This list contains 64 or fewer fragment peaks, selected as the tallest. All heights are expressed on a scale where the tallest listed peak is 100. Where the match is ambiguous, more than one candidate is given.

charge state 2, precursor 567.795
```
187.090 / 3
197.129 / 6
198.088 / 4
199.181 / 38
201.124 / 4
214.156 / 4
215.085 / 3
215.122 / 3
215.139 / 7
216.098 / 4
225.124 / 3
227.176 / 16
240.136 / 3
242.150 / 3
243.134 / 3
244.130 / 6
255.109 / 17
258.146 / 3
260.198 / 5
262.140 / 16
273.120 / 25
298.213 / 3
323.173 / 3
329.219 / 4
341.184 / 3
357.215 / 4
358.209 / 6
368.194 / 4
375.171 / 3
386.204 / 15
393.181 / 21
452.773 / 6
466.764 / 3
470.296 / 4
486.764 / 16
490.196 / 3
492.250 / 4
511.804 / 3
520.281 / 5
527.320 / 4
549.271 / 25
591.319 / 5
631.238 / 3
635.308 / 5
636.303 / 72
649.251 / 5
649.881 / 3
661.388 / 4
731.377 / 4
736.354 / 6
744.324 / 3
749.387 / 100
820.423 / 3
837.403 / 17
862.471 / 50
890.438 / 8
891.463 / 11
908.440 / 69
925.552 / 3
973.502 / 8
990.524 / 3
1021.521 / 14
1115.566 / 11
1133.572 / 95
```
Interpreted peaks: 749.387: y7 | 636.303: y6 | 862.471: y8 | 199.181: int. IL-CO | 273.120: b3 | 549.271: y5 | 393.181: y3 | 255.109: b3-H2O | 486.764: y9-H2O(2+) | 227.176: int. IL | 262.140: y2 | 386.204: b4 | 973.502: y9-NH3 | 244.130: y2-H2O | 358.209: a4 | 216.098: int. SQ | 201.124: int. LS | 368.194: b4-H2O | 731.377: y7-H2O | 357.215: int. LSGV | 198.088: int. SQ-H2O | 492.250: y4 | 214.156: int. QI-CO | 990.524: y9 | 375.171: y3-H2O | 258.146: int. LSG | 242.150: int. QI | 240.136: int. LSG-H2O
Peptide: GSQILSGVMDK (99%)
Mods: none
Elemental formula: C47H83N13O17S
Theoretical neutral mass: 1133.5751 Da
Share of listed intensity explained: 59%
Backbone bonds with an ion: 8 of 10
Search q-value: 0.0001
Protein: DNA-directed RNA polymerase III subunit RPC1 (RPO31, P04051)
Protein positions: 656-666
Protein's organism: Saccharomyces cerevisiae
Precursor neutral mass: 1133.575 Da
Order not fixed by the main ion series: G1-S2, D10-K11

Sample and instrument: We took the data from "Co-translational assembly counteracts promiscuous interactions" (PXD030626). Organism: Saccharomyces cerevisiae. Recorded for this sample: material: affinity pull-down eluate. Digestion was done with trypsin. Acquired on Orbitrap Fusion Lumos. These are deconvoluted peaks, so an ion of higher charge, the precursor included, can appear at its 1+ m/z.